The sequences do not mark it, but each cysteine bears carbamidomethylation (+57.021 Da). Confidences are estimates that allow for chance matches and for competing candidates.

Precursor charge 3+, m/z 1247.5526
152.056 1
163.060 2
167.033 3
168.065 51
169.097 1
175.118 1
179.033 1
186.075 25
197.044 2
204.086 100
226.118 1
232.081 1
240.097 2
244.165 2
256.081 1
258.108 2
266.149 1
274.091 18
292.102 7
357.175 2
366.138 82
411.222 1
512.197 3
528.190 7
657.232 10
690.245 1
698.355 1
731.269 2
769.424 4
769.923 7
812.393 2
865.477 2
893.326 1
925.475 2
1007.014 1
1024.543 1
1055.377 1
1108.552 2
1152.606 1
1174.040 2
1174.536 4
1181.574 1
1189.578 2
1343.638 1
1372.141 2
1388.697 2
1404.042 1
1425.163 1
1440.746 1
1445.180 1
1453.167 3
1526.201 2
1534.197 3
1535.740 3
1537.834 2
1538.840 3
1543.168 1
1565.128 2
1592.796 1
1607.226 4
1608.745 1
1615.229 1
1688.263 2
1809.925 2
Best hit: LNDTTLQVLNTWYTK carrying about 1931 Da of N-glycan of unsettled composition (very likely)
Assignments:
  168.065 ox HexNAc-2H2O
  186.075 ox HexNAc-H2O
  204.086 ox HexNAc
  366.138 ox HexHexNAc
  411.222 y3
  512.197 ox HexHexNAcFuc
  528.190 ox Hex2HexNAc
  698.355 y5
  812.393 y6
  925.475 y7
  1007.014 Y1^2
  1024.543 y8
  1108.552 Y2^2
  1152.606 y9
  1181.574 Y2+Fuc^2
  1189.578 Y3^2
  1809.925 Y0

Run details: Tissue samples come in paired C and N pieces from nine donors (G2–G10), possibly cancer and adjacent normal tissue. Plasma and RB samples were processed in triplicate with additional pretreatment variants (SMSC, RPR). Digestion of the proteins employed trypsin. The data were collected using HCD fragmentation.